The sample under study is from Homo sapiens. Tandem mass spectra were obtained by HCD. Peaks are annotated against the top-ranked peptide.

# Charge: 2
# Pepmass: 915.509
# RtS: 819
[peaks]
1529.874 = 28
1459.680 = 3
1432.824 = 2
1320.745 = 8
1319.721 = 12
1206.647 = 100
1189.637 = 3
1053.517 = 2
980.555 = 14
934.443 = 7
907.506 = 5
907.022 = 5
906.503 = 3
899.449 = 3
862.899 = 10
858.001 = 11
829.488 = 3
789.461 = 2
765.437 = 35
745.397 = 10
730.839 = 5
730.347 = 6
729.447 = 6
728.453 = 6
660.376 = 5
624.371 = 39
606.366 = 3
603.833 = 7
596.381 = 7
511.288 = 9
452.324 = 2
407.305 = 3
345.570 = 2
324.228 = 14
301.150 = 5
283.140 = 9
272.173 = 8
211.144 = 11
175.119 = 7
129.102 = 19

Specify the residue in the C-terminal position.
It is arginine (R).

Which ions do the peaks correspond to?
175.119 y1 +R, 272.173 y2 +P, 980.555 y8, 1206.647 y10 +PE, 603.833 y10^2+, 1319.721 y11 +L, 660.376 y11^2+, 1432.824 y12 +L, 1529.874 y13 +P, 765.437 y13^2+, 829.488 y14^2+ +K, 858.001 y15^2+ +G, 301.150 b3 +DGK, 511.288 b5 +PL, 624.371 b6 +L, 1189.637 y10-17, 283.140 b3-18, 606.366 b6-18, 596.381 a6, 906.503 precursor-18^2+, 211.144 int(PL), 324.228 int(PLL), 452.324 int(KPLL)

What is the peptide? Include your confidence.
DGKPLLPEPEEKPKPR, very high, 99%